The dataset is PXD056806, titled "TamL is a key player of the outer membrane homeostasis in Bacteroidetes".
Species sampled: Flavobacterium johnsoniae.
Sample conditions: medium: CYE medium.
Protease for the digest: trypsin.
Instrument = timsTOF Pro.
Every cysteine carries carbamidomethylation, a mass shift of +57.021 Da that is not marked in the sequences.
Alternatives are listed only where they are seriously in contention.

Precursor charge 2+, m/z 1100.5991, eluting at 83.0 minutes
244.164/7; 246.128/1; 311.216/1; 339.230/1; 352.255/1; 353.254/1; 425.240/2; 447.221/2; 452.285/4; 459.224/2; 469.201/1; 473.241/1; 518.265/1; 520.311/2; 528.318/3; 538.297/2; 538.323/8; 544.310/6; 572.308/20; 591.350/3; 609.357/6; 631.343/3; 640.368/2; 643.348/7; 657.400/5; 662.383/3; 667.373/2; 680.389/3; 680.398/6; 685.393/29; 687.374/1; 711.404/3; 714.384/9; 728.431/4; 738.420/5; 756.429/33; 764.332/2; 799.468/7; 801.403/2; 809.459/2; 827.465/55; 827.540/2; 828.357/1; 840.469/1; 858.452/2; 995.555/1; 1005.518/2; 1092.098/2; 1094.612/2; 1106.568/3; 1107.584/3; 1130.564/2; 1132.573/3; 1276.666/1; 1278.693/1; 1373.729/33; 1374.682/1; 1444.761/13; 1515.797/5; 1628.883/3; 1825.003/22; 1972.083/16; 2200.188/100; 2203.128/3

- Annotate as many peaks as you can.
  244.164 [y2]; 452.285 [internal PVLAA]; 459.224 [internal DFPV]; 473.241 [b4]; 544.310 [a5]; 572.308 [b5]; 667.373 [b6-18]; 685.393 [b6]; 687.374 [y13(2+)]; 714.384 [y14-17(2+)]; 728.431 [a7]; 738.420 [b7-18]; 756.429 [b7]; 799.468 [a8]; 809.459 [b8-18]; 827.465 [b8]; 858.452 [y8]; 995.555 [b10]; 1005.518 [y9]; 1092.098 [p-17(2+)]; 1094.612 [b11]; 1106.568 [y10]; 1276.666 [y12]; 1373.729 [y13]; 1444.761 [y14]; 1515.797 [y15]; 1628.883 [y16]; 1825.003 [y18]; 1972.083 [y19]; 2200.188 [p]

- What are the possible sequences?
  LDFPVLAAPAVTFGDITEVPK
Estimated confidence: very strong

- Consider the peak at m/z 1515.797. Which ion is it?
  m/z 1515.797: y15, the last 15 residues (AAPAVTFGDITEVPK), charge 1+.

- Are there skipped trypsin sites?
  Missed cleavages: none.

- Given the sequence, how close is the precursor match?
  m/z calculated: 1100.5986. Resulting error: +0.4 ppm.